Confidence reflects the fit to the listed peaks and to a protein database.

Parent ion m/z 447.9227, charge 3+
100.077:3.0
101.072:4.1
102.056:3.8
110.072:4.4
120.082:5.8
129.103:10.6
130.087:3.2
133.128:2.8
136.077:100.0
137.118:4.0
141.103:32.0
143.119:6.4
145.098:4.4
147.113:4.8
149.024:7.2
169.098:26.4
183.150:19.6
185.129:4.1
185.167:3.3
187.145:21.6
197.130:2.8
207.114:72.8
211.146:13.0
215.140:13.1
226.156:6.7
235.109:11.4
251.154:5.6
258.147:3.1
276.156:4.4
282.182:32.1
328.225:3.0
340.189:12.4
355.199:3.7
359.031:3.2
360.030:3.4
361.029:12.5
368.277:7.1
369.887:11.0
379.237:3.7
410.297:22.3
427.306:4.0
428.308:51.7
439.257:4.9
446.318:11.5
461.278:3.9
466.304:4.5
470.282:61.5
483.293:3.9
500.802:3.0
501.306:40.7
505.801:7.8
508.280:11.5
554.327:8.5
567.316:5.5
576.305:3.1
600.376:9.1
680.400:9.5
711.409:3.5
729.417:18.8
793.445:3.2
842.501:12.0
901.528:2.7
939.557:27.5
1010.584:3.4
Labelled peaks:
147.113,y(1) +K
276.156,y(2) +E
501.306,y(4) +PK
251.154,y(4)(2+)
600.376,y(5) +V
729.417,y(6) +E
842.501,y(7) +L
939.557,y(8) +P
470.282,y(8)(2+)
1010.584,y(9) +A
505.801,y(9)(2+)
554.327,y(10)(2+) +P
369.887,y(10)(3+)
235.109,b(2) +AY
129.103,y(1)-18
130.087,y(1)-17
258.147,y(2)-18
483.293,y(4)-18
711.409,y(6)-18
461.278,y(8)-18(2+)
207.114,a(2)
141.103,internal PA-28
169.098,internal PA
183.150,internal PL-28
197.130,internal VP
211.146,internal PL
226.156,internal PK
282.182,internal APL
340.189,internal PLE
355.199,internal PKE
379.237,internal PAPL
439.257,internal PLEV
508.280,internal PAPLE
102.056,Imm-E
136.077,Imm-Y
Candidate: AYPAPLEVPKEK
Assignment confidence: 0.99
Runners-up: none
Mods: none
Molecular formula: C63H100N14O18
Calculated monoisotopic mass: 1340.7340 Da
Mass error: +9.1 ppm
Matched intensity: 72%
Backbone bonds with an ion: 9 of 11

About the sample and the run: Species sampled: Homo sapiens. Experimental condition: extract: whole proteome; method: triplex SILAC (light/medium/heavy), basic reversed-phase fractionation, Q Exactive; silac mix: light DMSO, medium lenalidomide 1 uM, heavy lenalidomide 10 uM; fraction: 22. MS2 fragmentation method: HCD.